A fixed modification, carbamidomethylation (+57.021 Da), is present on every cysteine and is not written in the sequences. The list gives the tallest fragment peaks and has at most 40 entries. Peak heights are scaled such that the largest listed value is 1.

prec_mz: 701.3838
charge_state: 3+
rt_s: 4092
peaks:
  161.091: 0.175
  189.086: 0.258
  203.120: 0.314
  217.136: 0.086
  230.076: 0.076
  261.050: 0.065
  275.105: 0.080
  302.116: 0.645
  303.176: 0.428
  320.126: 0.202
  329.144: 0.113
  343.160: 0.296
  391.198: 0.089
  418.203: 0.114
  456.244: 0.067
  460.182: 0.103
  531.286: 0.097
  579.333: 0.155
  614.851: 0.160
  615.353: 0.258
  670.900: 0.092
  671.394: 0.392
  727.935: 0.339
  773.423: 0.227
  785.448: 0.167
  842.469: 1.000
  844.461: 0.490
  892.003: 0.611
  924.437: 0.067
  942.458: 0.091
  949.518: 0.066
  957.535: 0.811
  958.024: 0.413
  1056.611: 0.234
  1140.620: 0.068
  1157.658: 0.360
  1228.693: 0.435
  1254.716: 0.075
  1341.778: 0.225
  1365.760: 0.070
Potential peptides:
1. STMVNDILATVLANKLN(deam)GAR (very high, 99%)
Modifications: deamidation on N17
Chemical formula: C89H156N26O30S
Monoisotopic mass: 2101.1201 Da
Share of listed intensity explained: 82%
Cleavages seen: 15 of 19
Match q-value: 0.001
Organism: Mycolicibacterium smegmatis
Stretches of unproven order: S1-T2, N14-K15, G18-R20
Ions assigned: 161.091: a2, 189.086: b2, 230.076: int. ND, 302.116: b3-H2O, 303.176: y3, 320.126: b3, 329.144: int. VND, 343.160: int. NDI, 418.203: y4, 456.244: int. NDIL, 460.182: int. MVND, 531.286: y5, 579.333: y11 2+, 614.851: y12 2+, 671.394: y13 2+, 727.935: y14 2+, 773.423: y7, 785.448: y15 2+, 842.469: y16 2+, 844.461: y8, 892.003: y17 2+, 957.535: y9, 1056.611: y10, 1157.658: y11, 1228.693: y12, 1341.778: y13

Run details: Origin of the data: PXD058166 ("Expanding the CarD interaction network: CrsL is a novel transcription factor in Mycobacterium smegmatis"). The sample was sourced from Mycolicibacterium smegmatis. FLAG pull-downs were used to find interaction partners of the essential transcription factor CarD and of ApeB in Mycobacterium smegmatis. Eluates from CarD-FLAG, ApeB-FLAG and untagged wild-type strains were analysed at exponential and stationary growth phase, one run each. Recorded for this sample: material: cells; genotype: CarD-FLAG; treatment: anhydrotetracycline induction; dose: 1 ng/mL anhydrotetracycline; time: exponential phase (6 h); medium: Middlebrook 7H9 with 0.2% glycerol and 0.05% Tween 80; extract: anti-FLAG immunoprecipitation eluate. Proteolysis was carried out with trypsin. Instrument: Orbitrap Fusion Lumos; fragmentation: HCD.